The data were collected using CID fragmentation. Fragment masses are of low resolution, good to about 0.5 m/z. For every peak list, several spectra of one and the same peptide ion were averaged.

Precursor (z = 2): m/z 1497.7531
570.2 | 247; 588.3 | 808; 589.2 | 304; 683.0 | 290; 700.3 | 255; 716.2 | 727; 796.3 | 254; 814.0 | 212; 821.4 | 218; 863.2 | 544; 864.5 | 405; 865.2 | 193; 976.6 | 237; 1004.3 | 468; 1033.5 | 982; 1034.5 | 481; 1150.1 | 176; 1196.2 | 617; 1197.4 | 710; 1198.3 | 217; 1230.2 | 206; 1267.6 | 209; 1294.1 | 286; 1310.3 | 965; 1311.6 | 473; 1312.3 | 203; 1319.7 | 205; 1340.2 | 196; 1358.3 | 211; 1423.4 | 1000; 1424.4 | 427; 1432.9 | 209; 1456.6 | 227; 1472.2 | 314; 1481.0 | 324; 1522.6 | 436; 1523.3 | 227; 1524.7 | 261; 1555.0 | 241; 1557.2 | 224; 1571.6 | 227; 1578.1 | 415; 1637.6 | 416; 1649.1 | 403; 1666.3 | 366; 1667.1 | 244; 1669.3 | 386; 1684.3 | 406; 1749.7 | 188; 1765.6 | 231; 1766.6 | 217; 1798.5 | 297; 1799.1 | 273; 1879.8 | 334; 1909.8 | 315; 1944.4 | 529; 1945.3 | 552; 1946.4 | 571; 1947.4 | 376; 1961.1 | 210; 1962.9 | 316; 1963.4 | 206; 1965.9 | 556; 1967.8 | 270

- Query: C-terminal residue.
  Arginine, i.e. R.

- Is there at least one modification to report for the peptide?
  Yes, report carbamidomethylation on C5.

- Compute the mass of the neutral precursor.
  Evaluating 2 × (m/z − 1.00728) gives 2993.492 Da.

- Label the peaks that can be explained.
  y6 588.3, y7 716.2, y8 863.2, y9 976.6, y10 1033.5, y11 1196.2, y12 1310.3, y13 1423.4, y14 1522.6, y15 1637.6, y16 1765.6, y18 1965.9, b6 700.3, b14 1571.6, b16 1798.5, y6-H2O 570.2, b6-NH3 683.0, b7-NH3 796.3, y6 isotope 589.2, y10 isotope 1034.5, y13 isotope 1424.4, y16 isotope 1766.6

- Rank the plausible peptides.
  QQVLC[Carbamidomethyl]ALSESLQDVLNYGLFQPATSGR [confident, 99%]